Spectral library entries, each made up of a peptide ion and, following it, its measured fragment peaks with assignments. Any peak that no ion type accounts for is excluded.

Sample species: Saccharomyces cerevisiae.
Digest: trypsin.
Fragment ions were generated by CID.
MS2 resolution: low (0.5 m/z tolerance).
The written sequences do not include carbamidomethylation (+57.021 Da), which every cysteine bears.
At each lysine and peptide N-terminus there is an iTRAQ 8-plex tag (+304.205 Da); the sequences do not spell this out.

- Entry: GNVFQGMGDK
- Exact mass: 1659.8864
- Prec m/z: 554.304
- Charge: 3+
m/z 908.51 (I 25) "b6+i"
m/z 907.43 (I 135) "b6"
m/z 850.42 (I 179) "b5"
m/z 812.26 (I 16) "y5+i"
m/z 811.29 (I 90) "y5"
m/z 722.42 (I 135) "b4"
m/z 623.26 (I 649) "y3"
m/z 605.75 (I 319) "b9^2"
m/z 576.28 (I 12) "b3+i"
m/z 575.20 (I 111) "b3"
m/z 567.20 (I 35) "y2+i"
m/z 566.24 (I 280) "y2"
m/z 543.65 (I 21) "y7^2"
m/z 519.83 (I 999) "b7^2"
m/z 470.23 (I 155) "y6^2"
m/z 454.23 (I 801) "b6^2"
m/z 452.33 (I 39) "y1+i"
m/z 451.13 (I 316) "y1"
m/z 425.74 (I 159) "b5^2"
m/z 406.20 (I 255) "y5^2"
m/z 377.68 (I 87) "y4^2"
//
ID confidence: 99%